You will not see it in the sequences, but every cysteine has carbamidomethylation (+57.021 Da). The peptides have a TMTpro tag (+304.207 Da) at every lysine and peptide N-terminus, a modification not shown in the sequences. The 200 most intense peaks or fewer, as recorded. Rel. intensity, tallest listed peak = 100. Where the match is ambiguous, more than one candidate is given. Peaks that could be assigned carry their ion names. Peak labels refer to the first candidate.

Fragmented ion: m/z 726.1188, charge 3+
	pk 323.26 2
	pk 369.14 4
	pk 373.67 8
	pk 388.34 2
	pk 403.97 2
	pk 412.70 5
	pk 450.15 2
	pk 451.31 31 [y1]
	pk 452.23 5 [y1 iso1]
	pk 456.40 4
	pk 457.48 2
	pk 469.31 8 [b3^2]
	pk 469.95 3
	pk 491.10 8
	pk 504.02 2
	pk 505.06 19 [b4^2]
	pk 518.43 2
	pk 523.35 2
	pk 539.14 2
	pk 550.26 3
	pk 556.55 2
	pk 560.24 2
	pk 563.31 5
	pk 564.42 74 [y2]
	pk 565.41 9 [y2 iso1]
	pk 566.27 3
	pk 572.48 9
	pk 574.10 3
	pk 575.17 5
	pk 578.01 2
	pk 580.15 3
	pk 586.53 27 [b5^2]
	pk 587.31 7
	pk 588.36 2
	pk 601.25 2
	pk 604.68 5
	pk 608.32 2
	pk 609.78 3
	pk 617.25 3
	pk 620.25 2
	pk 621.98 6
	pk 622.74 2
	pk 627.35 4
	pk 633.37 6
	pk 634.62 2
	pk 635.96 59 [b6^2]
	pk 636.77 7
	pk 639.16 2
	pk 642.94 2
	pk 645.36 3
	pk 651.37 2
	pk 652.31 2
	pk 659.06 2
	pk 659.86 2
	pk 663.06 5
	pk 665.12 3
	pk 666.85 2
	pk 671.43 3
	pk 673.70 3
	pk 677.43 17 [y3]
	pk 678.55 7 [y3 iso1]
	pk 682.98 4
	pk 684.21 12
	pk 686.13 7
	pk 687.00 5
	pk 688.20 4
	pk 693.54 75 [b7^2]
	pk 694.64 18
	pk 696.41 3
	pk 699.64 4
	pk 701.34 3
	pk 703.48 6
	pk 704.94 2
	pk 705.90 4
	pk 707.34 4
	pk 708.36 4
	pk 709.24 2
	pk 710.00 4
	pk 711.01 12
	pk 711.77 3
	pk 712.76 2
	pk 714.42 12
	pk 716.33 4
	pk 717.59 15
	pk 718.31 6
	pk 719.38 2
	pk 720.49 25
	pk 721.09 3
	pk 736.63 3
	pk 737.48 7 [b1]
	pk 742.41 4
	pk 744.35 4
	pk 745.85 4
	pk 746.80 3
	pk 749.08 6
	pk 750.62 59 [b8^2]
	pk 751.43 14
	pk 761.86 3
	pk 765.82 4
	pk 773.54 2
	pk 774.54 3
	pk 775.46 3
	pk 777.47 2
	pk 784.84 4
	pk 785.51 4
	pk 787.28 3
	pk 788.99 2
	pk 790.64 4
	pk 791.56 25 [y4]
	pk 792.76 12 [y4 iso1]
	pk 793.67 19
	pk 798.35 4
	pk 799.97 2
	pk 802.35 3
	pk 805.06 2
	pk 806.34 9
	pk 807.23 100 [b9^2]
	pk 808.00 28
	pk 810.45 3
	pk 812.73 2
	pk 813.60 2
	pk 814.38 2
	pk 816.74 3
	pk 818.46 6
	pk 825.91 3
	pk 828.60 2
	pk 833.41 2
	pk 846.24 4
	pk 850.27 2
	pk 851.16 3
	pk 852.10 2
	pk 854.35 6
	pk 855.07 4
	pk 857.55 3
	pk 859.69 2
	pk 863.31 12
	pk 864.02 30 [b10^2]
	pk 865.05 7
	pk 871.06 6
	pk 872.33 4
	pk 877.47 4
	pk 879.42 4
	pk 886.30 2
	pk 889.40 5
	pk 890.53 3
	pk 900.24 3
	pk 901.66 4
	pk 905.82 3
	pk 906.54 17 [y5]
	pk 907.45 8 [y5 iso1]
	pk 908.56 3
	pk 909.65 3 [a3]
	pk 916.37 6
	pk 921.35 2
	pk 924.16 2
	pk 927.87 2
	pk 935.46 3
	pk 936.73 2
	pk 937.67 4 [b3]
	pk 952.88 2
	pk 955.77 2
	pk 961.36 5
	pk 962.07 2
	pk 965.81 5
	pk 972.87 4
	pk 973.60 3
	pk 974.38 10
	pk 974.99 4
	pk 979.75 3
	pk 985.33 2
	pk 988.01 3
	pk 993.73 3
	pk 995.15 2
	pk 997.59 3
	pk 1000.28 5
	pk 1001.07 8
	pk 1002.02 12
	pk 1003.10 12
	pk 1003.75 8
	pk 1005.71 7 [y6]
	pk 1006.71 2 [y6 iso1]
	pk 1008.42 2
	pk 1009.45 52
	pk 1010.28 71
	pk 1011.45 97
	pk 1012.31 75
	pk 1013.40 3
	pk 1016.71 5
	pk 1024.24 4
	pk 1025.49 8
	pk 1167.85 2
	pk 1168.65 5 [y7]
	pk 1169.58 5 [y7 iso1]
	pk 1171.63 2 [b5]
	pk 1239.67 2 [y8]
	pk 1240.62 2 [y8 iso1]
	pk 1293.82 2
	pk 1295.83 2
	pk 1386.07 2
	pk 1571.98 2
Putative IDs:
* KSLAYVDNILK (prob. 99%)
PTMs: only the fixed ones
Formula: C82[13C]21H173N17[15N]6O26
Precursor neutral mass: 2175.335 Da
Residues whose order the peaks leave open: S2-L3

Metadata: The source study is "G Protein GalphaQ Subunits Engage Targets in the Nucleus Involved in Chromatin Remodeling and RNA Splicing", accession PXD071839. The sample is from Homo sapiens. The digest was prepared with trypsin. Fragmentation: CID; instrument: Orbitrap Fusion. The fragment scans are low resolution (about ±0.5 m/z).